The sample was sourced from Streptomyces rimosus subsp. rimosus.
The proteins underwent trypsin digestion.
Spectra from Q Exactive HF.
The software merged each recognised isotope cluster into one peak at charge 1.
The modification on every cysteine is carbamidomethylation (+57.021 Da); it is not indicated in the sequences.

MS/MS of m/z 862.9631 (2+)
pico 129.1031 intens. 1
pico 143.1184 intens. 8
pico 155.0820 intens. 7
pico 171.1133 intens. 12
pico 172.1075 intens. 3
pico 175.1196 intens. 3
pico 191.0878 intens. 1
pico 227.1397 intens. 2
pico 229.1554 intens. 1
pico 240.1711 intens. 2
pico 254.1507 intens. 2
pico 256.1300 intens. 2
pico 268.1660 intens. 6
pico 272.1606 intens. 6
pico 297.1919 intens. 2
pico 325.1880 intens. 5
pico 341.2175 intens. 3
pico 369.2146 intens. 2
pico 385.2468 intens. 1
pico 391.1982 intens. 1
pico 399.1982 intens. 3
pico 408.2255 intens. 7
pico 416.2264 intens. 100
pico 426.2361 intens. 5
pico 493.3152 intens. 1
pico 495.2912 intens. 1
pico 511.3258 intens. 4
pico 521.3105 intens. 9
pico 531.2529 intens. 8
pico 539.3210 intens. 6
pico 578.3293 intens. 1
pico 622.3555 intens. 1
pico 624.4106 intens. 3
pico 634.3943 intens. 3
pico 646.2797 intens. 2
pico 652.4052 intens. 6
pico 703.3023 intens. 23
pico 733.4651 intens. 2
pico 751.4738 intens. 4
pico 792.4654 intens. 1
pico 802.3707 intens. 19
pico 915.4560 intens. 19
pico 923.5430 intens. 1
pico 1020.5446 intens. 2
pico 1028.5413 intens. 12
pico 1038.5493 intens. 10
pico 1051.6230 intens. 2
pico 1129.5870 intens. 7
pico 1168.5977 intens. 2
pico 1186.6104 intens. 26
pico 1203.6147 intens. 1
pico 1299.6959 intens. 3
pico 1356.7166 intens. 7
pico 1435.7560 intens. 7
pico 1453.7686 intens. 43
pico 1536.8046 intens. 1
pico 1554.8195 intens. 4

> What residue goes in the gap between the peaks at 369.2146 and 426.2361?
With a residue mass of 57.0215, glycine (G) matches the gap of 57.0215.

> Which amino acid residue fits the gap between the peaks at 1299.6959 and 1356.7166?
A difference of 57.0207 is observed; it matches glycine (G), residue mass 57.0215.

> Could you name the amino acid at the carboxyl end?
R (arginine).

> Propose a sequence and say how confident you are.
GITPGLGTLLVGDDPGSR
Certainty: 99%

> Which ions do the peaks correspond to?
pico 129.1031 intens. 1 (?)
pico 143.1184 intens. 8 (a2)
pico 155.0820 intens. 7 (int(PG))
pico 171.1133 intens. 12 (b2)
pico 172.1075 intens. 3 (?)
pico 175.1196 intens. 3 (y1)
pico 191.0878 intens. 1 (?)
pico 227.1397 intens. 2 (?)
pico 229.1554 intens. 1 (?)
pico 240.1711 intens. 2 (?)
pico 254.1507 intens. 2 (b3-H2O)
pico 256.1300 intens. 2 (int(TPG))
pico 268.1660 intens. 6 (int(PGL))
pico 272.1606 intens. 6 (b3)
pico 297.1919 intens. 2 (?)
pico 325.1880 intens. 5 (int(PGLG))
pico 341.2175 intens. 3 (a4)
pico 369.2146 intens. 2 (b4)
pico 385.2468 intens. 1 (int(LGTL))
pico 391.1982 intens. 1 (?)
pico 399.1982 intens. 3 (y4-NH3)
pico 408.2255 intens. 7 (b5-H2O)
pico 416.2264 intens. 100 (y4)
pico 426.2361 intens. 5 (b5)
pico 493.3152 intens. 1 (?)
pico 495.2912 intens. 1 (?)
pico 511.3258 intens. 4 (a6)
pico 521.3105 intens. 9 (b6-H2O)
pico 531.2529 intens. 8 (y5)
pico 539.3210 intens. 6 (b6)
pico 578.3293 intens. 1 (b7-H2O)
pico 622.3555 intens. 1 (?)
pico 624.4106 intens. 3 (?)
pico 634.3943 intens. 3 (?)
pico 646.2797 intens. 2 (y6)
pico 652.4052 intens. 6 (?)
pico 703.3023 intens. 23 (y7)
pico 733.4651 intens. 2 (?)
pico 751.4738 intens. 4 (?)
pico 792.4654 intens. 1 (b9-H2O)
pico 802.3707 intens. 19 (y8)
pico 915.4560 intens. 19 (y9)
pico 923.5430 intens. 1 (?)
pico 1020.5446 intens. 2 (?)
pico 1028.5413 intens. 12 (y10)
pico 1038.5493 intens. 10 (?)
pico 1051.6230 intens. 2 (?)
pico 1129.5870 intens. 7 (y11)
pico 1168.5977 intens. 2 (y12-H2O)
pico 1186.6104 intens. 26 (y12)
pico 1203.6147 intens. 1 (?)
pico 1299.6959 intens. 3 (y13)
pico 1356.7166 intens. 7 (y14)
pico 1435.7560 intens. 7 (y15-H2O)
pico 1453.7686 intens. 43 (y15)
pico 1536.8046 intens. 1 (y16-H2O)
pico 1554.8195 intens. 4 (y16)

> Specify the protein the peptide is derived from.
Bifunctional protein FolD (folD, A0ABY3YZT5), residues 30 to 47.